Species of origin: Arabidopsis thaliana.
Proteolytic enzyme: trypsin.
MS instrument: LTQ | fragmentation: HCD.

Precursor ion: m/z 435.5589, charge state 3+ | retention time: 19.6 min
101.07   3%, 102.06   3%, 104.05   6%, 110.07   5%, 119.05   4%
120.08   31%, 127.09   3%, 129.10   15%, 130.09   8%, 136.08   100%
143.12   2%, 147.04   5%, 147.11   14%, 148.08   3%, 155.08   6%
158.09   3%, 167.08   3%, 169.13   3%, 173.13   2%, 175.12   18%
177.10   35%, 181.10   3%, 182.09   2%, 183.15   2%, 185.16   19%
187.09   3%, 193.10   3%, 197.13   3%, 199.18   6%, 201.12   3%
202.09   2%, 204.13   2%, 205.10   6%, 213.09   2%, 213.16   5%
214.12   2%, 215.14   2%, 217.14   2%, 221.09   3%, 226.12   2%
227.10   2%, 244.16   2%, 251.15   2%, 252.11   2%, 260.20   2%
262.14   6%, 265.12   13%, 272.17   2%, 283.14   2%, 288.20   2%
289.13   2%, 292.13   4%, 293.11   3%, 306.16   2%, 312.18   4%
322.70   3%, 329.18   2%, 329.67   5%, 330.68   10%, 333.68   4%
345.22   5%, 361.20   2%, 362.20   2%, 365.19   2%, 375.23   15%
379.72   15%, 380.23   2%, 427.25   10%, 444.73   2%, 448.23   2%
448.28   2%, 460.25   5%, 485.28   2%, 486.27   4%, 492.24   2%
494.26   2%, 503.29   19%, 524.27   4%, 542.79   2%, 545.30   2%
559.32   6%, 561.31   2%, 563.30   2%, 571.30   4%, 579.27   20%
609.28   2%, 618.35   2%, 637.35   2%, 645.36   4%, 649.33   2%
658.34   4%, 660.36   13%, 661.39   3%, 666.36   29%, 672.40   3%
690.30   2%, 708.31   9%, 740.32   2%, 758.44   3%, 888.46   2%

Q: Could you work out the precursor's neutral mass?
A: Mass (neutral) 1303.655 Da, computed as (m/z − 1.00728) × 3.

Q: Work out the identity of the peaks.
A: H immonium (110.07), y1-H2O (129.10), y1-NH3 (130.09), Y immonium (136.08), y1 (147.11), a2 (193.10), b2 (221.09), y2 (262.14), y3 (361.20), y9(3+) (362.20), internal NHI (365.19), y7(2+) (444.73), internal PVNH (448.23), y8(2+) (494.26), y4 (524.27), y9(2+) (542.79), internal PVNHI (561.31), y10(2+) (571.30), y5 (637.35), y7 (888.46)

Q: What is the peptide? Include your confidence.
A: YGPVNHIYVDK
Estimated confidence: 0.99